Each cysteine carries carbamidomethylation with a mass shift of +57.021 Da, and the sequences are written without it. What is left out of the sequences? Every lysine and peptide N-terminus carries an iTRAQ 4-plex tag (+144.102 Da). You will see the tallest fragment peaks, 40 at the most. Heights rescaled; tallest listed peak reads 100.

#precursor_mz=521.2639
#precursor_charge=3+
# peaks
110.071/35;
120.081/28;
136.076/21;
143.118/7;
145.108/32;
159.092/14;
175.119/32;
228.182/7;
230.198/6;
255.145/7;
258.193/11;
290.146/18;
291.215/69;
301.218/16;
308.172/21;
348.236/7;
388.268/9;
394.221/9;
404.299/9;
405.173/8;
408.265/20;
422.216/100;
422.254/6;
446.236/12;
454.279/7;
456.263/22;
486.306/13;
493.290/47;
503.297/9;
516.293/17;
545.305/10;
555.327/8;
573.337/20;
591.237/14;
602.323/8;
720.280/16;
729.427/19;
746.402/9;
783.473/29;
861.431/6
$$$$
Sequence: ILDSVGIEADDDR
P(correct): 99%
Other contenders: n/a
Modified residues: only the fixed ones; Formula: C62[13C]3H108N17[15N]O26; Calculated mass: 1560.7753 Da; Explained intensity: 26%; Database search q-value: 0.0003; Organism: Mus musculus; Observed mass: 1560.770 Da; Order not shown by the fragments: L2-D3, V5-G6, A9-D10
Ions assigned:
175.119 → y1
290.146 → y2
405.173 → y3
591.237 → y5
720.280 → y6
258.193 → b1
486.306 → b3
573.337 → b4
729.427 → b6
555.327 → b4-18
230.198 → a1
145.108 → whole tag

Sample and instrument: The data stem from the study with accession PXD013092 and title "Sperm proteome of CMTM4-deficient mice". This one is from Mus musculus. The protease used was trypsin. Acquisition was done on Q Exactive.